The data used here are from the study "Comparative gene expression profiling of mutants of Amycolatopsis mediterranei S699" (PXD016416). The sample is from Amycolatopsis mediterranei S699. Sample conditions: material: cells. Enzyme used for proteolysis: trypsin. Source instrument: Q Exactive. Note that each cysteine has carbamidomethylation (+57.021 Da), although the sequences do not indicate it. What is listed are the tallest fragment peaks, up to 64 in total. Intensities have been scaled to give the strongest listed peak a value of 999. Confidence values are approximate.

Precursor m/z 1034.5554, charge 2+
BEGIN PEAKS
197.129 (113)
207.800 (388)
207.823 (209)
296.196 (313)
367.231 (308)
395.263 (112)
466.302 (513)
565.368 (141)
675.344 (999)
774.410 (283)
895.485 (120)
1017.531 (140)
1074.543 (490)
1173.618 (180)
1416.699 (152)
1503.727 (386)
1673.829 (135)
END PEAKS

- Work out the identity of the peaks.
  b2 at 197.129, b3 at 296.196, PVVA internal at 367.231, b4 at 395.263, b5 at 466.302, b6 at 565.368, y7 at 675.344, y8 at 774.410, b9 at 895.485, y11 at 1017.531, y12 at 1074.543, y13 at 1173.618, y15 at 1416.699, y16 at 1503.727, y18 at 1673.829

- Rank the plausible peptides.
  VPVVAVSNEVGSGVVPATSSGR
Confidence: confident
Next best: nothing close

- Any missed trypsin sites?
  No, none.

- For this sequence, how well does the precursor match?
  +0.1 ppm, based on a calculated m/z of 1034.5553.

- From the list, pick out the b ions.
  b2, b3, b4, b5, b6 and b9.